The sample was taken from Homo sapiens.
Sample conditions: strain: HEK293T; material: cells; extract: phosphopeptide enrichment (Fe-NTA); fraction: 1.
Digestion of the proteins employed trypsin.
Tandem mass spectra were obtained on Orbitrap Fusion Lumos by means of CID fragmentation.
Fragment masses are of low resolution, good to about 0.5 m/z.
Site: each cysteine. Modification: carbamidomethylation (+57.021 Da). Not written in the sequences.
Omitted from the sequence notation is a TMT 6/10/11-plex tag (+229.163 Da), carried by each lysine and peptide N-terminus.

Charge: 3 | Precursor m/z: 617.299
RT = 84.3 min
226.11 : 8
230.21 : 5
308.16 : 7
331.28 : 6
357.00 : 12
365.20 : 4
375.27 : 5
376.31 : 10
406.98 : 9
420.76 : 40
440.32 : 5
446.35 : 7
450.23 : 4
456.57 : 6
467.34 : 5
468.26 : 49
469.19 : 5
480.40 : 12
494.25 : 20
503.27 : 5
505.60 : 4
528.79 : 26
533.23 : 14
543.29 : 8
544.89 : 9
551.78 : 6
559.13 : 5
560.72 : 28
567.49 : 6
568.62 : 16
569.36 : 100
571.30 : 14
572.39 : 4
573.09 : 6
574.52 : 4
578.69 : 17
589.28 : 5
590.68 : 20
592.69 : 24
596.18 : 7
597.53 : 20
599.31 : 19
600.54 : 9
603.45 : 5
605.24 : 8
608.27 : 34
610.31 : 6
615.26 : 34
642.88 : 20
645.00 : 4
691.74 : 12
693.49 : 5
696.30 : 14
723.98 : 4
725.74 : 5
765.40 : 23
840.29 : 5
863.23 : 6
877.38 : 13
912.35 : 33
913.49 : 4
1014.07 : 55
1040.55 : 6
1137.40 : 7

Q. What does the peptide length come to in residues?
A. Residues: 13.

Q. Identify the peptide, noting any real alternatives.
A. THFPQFS(ph)YSASIR
Confidence: 99%
Alternative assignments: none close

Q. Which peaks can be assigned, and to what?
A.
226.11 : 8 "?"
230.21 : 5 "?"
308.16 : 7 "b3++"
331.28 : 6 "b1"
357.00 : 12 "b4++ or y3-H2O"
365.20 : 4 "?"
375.27 : 5 "y3"
376.31 : 10 "?"
406.98 : 9 "?"
420.76 : 40 "b5++"
440.32 : 5 "a2"
446.35 : 7 "y4"
450.23 : 4 "b2-H2O"
456.57 : 6 "?"
467.34 : 5 "?"
468.26 : 49 "b2"
469.19 : 5 "b2 isotope"
480.40 : 12 "?"
494.25 : 20 "b6++"
503.27 : 5 "?"
505.60 : 4 "y8++"
528.79 : 26 "b7-H3PO4++"
533.23 : 14 "y5"
543.29 : 8 "?"
544.89 : 9 "?"
551.78 : 6 "?"
559.13 : 5 "?"
560.72 : 28 "y9-H2O++"
567.49 : 6 "?"
568.62 : 16 "b7-H2O++"
569.36 : 100 "?"
571.30 : 14 "?"
572.39 : 4 "?"
573.09 : 6 "?"
574.52 : 4 "?"
578.69 : 17 "?"
589.28 : 5 "?"
590.68 : 20 "?"
592.69 : 24 "?"
596.18 : 7 "?"
597.53 : 20 "?"
599.31 : 19 "?"
600.54 : 9 "?"
603.45 : 5 "?"
605.24 : 8 "?"
608.27 : 34 "?"
610.31 : 6 "b8-H3PO4++"
615.26 : 34 "b3"
642.88 : 20 "y11-H3PO4++"
645.00 : 4 "?"
691.74 : 12 "y11++"
693.49 : 5 "?"
696.30 : 14 "y6"
723.98 : 4 "?"
725.74 : 5 "?"
765.40 : 23 "y7-H3PO4"
840.29 : 5 "b5"
863.23 : 6 "y7"
877.38 : 13 "?"
912.35 : 33 "y8-H3PO4"
913.49 : 4 "y8-H3PO4 isotope"
1014.07 : 55 "?"
1040.55 : 6 "y9-H3PO4"
1137.40 : 7 "?"

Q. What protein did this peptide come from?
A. RAC-beta serine/threonine-protein kinase (AKT2, P31751), residues 468 to 480.

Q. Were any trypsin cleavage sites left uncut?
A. It has none.